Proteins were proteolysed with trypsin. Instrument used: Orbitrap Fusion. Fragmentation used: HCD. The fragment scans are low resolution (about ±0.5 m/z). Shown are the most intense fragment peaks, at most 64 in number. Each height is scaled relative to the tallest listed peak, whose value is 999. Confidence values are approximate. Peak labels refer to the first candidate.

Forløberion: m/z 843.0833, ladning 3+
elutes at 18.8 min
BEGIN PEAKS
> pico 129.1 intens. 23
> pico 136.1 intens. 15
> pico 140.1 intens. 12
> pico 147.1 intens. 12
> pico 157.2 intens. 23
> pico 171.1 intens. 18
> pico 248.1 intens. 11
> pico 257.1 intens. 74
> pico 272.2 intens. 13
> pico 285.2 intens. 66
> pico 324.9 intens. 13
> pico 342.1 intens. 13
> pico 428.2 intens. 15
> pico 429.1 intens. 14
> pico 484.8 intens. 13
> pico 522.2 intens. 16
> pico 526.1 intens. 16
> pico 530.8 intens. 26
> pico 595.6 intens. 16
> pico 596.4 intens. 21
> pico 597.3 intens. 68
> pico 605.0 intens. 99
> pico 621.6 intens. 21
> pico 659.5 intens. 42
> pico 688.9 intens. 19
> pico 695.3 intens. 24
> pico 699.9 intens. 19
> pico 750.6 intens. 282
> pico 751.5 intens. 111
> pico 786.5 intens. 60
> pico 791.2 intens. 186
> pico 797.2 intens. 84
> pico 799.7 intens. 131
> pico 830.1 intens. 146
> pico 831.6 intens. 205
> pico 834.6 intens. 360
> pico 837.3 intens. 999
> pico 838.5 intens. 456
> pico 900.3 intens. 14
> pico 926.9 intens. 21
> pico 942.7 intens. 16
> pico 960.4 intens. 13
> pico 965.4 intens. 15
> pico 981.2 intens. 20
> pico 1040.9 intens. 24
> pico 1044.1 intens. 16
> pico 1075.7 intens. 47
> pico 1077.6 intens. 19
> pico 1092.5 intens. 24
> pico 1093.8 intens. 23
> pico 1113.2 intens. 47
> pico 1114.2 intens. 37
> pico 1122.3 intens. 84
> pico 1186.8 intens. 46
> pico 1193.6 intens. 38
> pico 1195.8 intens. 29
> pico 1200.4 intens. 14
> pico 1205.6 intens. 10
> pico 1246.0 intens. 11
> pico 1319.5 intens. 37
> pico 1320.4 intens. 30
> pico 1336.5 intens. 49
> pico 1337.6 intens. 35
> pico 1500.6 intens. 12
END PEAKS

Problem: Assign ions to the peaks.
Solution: y11(2+) at 605.0 | y15(2+) at 834.6 | y20(2+) at 1093.8 | y21(2+) at 1122.3 | y22(2+) at 1195.8 | b2 at 285.2 | b6 at 659.5 | b10 at 1075.7 | b12 at 1319.5 | b15(3+) at 530.8 | y1-H2O at 157.2 | y21-H2O(2+) at 1113.2 | b15-H2O(2+) at 786.5 | a2 at 257.1 | a8 at 831.6 | p-H2O(3+) at 837.3 | b12 isotope at 1320.4

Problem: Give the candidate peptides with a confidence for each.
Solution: HFGSTESITDEDGGRRSPAVRPR
Probability correct: 0.99
Next best: none in contention

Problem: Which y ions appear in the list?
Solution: y11, y15, y20, y21 and y22.